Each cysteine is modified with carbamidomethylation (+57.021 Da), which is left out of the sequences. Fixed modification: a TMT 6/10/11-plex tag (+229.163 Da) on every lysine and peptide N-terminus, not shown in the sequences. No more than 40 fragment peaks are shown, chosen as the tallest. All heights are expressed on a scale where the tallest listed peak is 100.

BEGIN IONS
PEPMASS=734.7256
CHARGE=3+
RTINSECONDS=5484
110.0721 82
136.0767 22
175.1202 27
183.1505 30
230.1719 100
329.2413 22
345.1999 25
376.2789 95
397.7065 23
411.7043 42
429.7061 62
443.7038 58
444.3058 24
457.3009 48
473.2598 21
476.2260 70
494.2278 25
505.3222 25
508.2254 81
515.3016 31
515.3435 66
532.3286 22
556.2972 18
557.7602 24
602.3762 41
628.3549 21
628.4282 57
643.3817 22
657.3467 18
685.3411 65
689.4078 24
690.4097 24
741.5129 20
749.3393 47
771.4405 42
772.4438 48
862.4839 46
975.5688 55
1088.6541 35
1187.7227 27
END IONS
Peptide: DQM(ox)EHEVLLQTTPLFR (confident, 99%)
Modified residues: oxidation on M3 | Calculated mass: 2201.1353 Da | Mass error: +8.9 ppm | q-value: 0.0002 | Protein: TIGR02678 family protein (Dhaf_2034, B8FRF6)
Assigned peaks:
175.1202  y1
532.3286  y4
862.4839  y7
975.5688  y8
1088.6541  y9
1187.7227  y10
345.1999  b1
473.2598  b2
749.3393  b4
443.7038  b5^2
508.2254  b6^2
557.7602  b7^2
515.3016  y4-NH3
556.2972  b3-CH4SO
685.3411  b4-CH4SO
110.0721  H immonium
230.1719  tag ion

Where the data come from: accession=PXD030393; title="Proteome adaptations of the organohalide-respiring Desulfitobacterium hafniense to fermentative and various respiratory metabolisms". The sample comes from Desulfitobacterium hafniense DCB-2. Sample details: strain: DCB-2; material: cells; extract: OFF-Gel peptide fraction; fraction: 02. Enzymatic digestion was performed using trypsin. Precursors were fragmented using HCD; instrument: Orbitrap Fusion Lumos.